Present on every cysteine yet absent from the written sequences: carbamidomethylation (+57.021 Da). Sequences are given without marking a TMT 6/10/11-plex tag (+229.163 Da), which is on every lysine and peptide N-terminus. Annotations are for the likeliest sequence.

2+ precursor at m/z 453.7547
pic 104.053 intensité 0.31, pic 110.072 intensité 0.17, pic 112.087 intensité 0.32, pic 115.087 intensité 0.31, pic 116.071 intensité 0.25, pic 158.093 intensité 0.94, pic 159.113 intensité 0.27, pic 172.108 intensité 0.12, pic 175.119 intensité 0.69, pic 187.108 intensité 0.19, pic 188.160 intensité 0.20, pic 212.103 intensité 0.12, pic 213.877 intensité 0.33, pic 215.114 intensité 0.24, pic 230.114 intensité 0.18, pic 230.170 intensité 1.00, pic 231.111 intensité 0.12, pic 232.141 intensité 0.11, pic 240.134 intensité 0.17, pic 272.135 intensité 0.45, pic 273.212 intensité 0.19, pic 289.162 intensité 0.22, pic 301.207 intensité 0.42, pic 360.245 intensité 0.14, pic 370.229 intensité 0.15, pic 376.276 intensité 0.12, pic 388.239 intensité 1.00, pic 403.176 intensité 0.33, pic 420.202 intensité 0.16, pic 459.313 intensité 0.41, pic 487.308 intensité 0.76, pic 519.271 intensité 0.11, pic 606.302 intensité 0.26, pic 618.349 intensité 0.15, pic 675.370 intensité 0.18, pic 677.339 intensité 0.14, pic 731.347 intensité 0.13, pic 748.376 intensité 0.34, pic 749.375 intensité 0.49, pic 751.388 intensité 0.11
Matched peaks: 104.053 imm M | 112.087 imm R-NH3 | 158.093 y1-NH3 | 159.113 internal-SV-CO | 175.119 y1 | 187.108 internal-SV | 215.114 y2-NH3 | 230.170 whole tag | 232.141 y2 | 272.135 y3-NH3 | 273.212 a1 | 289.162 y3 | 301.207 b1 | 360.245 a2 | 370.229 b2-H2O | 388.239 b2 | 403.176 y4-NH3 | 420.202 y4 | 459.313 a3 | 487.308 b3 | 519.271 y5 | 606.302 y6 | 618.349 b4 | 675.370 b5
ID: ASVMGGR - 0.99
Formula: C34[13C]4H68N11[15N]O11S
Calculated mass: 905.4956 Da
Precursor error: -0.8 ppm
Share of listed intensity explained: 73%
Bonds covered: 6 of 6
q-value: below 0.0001
Source protein: Uncharacterized protein CG7065 (CG7065, Q7YZA2)

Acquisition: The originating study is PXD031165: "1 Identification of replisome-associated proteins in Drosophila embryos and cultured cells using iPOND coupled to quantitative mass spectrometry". Source species: Drosophila melanogaster. The sample: material: whole embryos; time: 3-5 h after egg laying (post-MZT); extract: iPOND streptavidin pull-down of EdU-labelled nascent chromatin; multiplexed conditions: EdU pulse and thymidine chase replicates. The peptides come from proteins digested with trypsin. Fragmented by HCD.